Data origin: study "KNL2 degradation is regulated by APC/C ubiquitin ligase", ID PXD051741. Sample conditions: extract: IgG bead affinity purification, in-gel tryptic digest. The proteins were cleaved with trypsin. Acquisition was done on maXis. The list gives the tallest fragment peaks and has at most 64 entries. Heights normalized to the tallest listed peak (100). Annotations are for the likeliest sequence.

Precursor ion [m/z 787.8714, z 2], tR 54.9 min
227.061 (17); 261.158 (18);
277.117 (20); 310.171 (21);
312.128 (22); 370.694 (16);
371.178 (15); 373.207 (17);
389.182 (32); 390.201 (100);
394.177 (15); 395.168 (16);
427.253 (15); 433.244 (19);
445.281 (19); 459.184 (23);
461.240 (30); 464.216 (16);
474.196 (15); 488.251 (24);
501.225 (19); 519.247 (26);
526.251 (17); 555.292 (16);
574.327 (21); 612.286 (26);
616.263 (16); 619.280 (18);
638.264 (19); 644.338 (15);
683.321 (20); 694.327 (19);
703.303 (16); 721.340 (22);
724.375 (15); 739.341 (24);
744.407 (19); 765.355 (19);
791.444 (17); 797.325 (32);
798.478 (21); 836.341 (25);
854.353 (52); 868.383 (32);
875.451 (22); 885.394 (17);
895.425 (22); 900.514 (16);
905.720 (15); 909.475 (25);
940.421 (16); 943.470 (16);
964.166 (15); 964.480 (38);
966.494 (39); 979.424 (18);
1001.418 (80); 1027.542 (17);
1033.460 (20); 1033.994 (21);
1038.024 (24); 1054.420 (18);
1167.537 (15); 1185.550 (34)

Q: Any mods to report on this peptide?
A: Nope.

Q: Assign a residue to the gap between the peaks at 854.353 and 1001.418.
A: The residue mass of phenylalanine (F) is 147.068, which matches the gap of 147.065.

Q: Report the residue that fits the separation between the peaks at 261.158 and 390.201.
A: The spacing of 129.043 matches glutamate (E), whose residue mass is 129.043.

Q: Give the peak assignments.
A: 519.247 -> y4, 797.325 -> y6, 854.353 -> y7, 1001.418 -> y8, 1185.550 -> y10, 261.158 -> b2, 390.201 -> b3, 574.327 -> b5, 721.340 -> b12^2, 501.225 -> y4-H2O, 616.263 -> y5-H2O, 836.341 -> y7-H2O, 1167.537 -> y10-H2O, 461.240 -> internal-FELA

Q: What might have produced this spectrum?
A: IFELAFGYDKQED (0.99)

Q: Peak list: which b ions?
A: b2, b3, b5 and b12.

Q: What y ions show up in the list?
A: y4, y6, y7, y8 and y10.